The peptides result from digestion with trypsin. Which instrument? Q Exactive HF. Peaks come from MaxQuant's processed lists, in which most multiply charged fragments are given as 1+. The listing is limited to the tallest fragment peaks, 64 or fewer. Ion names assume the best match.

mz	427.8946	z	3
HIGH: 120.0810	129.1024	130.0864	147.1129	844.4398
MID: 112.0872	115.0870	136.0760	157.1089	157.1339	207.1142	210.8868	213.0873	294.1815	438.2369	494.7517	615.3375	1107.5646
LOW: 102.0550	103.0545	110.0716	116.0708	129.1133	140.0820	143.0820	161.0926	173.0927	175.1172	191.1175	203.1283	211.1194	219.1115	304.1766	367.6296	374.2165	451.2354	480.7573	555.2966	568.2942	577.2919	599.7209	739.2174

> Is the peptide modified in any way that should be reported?
Yes. The peptide carries the following: deamidation on N7.

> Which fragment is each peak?
112.0872 immonium R-17; 120.0810 immonium F; 129.1024 y1-18; 129.1133 a1; 130.0864 y1-17; 147.1129 y1; 173.0927 int. TA; 213.0873 int. PN(deam); 294.1815 y2; 304.1766 b2; 438.2369 y4; 451.2354 b8^2; 494.7517 b9^2; 615.3375 b5-17; 844.4398 b7; 1107.5646 y10-18

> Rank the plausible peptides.
#1 RFTARPN(deam)GSFK (confidence 98%)

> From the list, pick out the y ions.
y1, y2 and y4.

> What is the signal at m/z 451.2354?
The peak at m/z 451.2354 comes from b8^2, that is, the first 8 residues (RFTARPNG), charge 2+.

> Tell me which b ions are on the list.
b2, b7, b8 and b9.

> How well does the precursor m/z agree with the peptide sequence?
The computed m/z is 427.8948; the error is therefore -0.5 ppm.